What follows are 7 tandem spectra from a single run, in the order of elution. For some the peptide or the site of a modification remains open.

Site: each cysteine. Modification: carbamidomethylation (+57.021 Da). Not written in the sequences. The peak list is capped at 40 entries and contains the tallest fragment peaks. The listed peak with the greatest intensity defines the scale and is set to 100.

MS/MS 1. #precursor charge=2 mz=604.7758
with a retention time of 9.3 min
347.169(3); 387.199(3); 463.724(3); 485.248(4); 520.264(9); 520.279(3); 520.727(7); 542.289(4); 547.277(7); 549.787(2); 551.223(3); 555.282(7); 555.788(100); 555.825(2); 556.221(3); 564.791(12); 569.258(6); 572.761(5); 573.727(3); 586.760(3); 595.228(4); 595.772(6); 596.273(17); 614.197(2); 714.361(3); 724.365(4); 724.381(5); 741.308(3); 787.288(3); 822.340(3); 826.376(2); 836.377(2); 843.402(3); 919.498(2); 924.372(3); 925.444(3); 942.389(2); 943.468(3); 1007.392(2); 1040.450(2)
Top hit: APVSGSRS[Phospho]PDR
Match confidence: moderate, 70%
Other possibilities: APVSGS[Phospho]RSPDR (very low, 15%); APVS[Phospho]GSRSPDR (very low, 5%)
The site of the modification is ambiguous.
Peaks accounted for (top candidate):
ion	m/z
y3+	387.199
y9+	1040.450
y9++	520.727
y10++	569.258
b8+	822.340
y8-H3PO4+	843.402
y10-H3PO4++	520.264
b8-H3PO4+	724.381
parent-H3PO4++	555.788
parent-H2O++	595.772

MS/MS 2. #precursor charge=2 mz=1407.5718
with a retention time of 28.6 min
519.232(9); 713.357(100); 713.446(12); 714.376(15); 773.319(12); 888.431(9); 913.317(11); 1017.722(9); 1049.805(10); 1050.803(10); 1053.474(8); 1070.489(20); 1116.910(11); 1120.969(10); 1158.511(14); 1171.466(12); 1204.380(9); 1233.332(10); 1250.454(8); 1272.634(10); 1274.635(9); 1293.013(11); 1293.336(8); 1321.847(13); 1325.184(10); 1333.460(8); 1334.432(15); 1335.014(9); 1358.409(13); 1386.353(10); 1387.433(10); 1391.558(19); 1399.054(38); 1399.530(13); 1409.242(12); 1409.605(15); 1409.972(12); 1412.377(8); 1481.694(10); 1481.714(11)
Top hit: NDQDTWDY[Phospho]TNPNLSGQGDPGSNPNK
Match confidence: low, 45%
Other possibilities: NDQDTWDYT[Phospho]NPNLSGQGDPGSNPNK (very low, 5%)
The site of the modification is ambiguous.
Peaks accounted for (top candidate):
ion	m/z
y7+	713.357
y11+	1070.489
y15+	1481.694
y20++	1120.969
y23++	1293.013
b10+	1333.460
y11-NH3+	1053.474
parent-NH3++	1399.054

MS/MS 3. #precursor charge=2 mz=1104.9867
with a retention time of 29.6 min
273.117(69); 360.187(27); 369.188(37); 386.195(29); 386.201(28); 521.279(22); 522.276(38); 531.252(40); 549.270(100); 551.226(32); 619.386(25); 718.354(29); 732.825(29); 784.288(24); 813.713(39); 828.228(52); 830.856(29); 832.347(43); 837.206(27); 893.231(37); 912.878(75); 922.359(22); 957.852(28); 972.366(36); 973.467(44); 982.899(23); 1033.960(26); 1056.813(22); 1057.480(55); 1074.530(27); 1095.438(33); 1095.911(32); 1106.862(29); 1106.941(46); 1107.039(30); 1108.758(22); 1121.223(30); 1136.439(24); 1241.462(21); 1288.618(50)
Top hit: GSQLYPAQQTDVYY[Phospho]QDPR
Match confidence: moderate, 65%
Other possibilities: GSQLYPAQQTDVY[Phospho]YQDPR (very low, 20%)
The site of the modification is ambiguous.
Peaks accounted for (top candidate):
ion	m/z
y13++	830.856
b3+	273.117
b4+	386.201
b5+	549.270
b9+	973.467
b10+	1074.530
b12+	1288.618
y3-H2O+	369.188
b5-H2O+	531.252
b10-NH3+	1057.480

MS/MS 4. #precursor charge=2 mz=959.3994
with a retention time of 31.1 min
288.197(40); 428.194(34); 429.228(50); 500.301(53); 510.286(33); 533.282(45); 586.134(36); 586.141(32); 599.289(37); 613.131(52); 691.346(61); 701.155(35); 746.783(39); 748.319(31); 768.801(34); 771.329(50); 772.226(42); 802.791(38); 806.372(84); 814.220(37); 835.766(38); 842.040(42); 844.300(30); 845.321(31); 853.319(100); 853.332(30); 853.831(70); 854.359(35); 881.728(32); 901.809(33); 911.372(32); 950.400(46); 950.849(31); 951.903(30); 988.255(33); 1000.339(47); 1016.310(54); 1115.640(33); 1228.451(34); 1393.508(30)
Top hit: VITDVY[Phospho]Y[Phospho]VDGTEVER
Match confidence: high, 85%
Modified residues: phosphorylation on Y6 and phosphorylation on Y7
Explained intensity: 23%
Peaks accounted for:
ion	m/z
y12++	802.791
y13++	853.319
b4+	429.228
b6+	771.329
b9+	1228.451
b5-H2O+	510.286
int. VY[Phospho]Y[Phospho]	586.134
int. DVY[Phospho]Y[Phospho]	701.155

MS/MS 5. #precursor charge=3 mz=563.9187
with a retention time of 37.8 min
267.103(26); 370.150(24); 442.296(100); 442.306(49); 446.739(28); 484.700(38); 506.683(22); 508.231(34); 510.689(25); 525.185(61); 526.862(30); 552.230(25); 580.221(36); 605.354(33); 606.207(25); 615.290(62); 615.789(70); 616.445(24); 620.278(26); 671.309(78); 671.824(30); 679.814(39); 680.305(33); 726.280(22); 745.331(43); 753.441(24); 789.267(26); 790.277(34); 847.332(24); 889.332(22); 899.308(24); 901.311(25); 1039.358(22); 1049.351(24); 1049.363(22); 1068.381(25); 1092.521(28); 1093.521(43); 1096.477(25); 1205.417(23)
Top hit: EAMEHPY[Phospho]FYPVVK
Match confidence: high, 95%
Modified residues: phosphorylation on Y7
Explained intensity: 32%
Peaks accounted for:
ion	m/z
y4+	442.306
y5+	605.354
y8+	1092.521
y9++	615.290
y10++	679.814
y11++	745.331
y10-NH3++	671.309
b5-H2O+	580.221
y9++ isotope	615.789

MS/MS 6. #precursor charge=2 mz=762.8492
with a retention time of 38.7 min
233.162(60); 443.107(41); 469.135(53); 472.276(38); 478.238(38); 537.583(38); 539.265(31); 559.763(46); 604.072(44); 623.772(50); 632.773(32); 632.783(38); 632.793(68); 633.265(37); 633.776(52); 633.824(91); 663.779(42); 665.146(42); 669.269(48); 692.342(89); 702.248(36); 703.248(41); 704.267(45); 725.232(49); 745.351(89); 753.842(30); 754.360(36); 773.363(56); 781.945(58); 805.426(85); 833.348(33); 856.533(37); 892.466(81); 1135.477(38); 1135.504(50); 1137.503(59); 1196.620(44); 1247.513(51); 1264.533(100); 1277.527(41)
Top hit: FLEY[Phospho]SISDEITK
Match confidence: very high, 99%
Modified residues: phosphorylation on Y4
Explained intensity: 38%
Peaks accounted for:
ion	m/z
y6+	692.342
y7+	805.426
y8+	892.466
y9+	1135.504
y10+	1264.533
y10++	632.773
b6+	833.348
b10+	1277.527
y4-H2O+	472.276
y10-NH3+	1247.513
y10-H2O++	623.772
b5-H2O+	702.248
a2+	233.162
parent-H2O++	753.842

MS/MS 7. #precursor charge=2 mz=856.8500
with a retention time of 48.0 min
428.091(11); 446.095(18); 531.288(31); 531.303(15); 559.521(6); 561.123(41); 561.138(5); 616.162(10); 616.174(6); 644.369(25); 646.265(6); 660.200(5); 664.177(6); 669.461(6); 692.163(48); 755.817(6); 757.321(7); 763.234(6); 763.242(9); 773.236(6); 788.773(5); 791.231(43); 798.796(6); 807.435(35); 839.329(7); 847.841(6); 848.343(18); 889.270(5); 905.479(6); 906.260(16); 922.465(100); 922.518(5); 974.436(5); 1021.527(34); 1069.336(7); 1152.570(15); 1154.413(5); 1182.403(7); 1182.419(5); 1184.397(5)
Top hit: SDY[Phospho]DMVDYLNELR
Match confidence: very high, 99%
Modified residues: phosphorylation on Y3
Explained intensity: 72%
Peaks accounted for:
ion	m/z
y4+	531.288
y5+	644.369
y6+	807.435
y7+	922.465
y8+	1021.527
y9+	1152.570
y11++	755.817
b3+	446.095
b4+	561.123
b5+	692.163
b6+	791.231
b7+	906.260
b9+	1182.403
a6+	763.234
a9+	1154.413
parent-H2O++	847.841

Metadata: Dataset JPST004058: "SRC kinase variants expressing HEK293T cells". Sample: Homo sapiens. The sample: strain: HEK293T; material: cell lysate; extract: TiO2 phosphopeptide enrichment. Enzymatic digestion was performed using trypsin.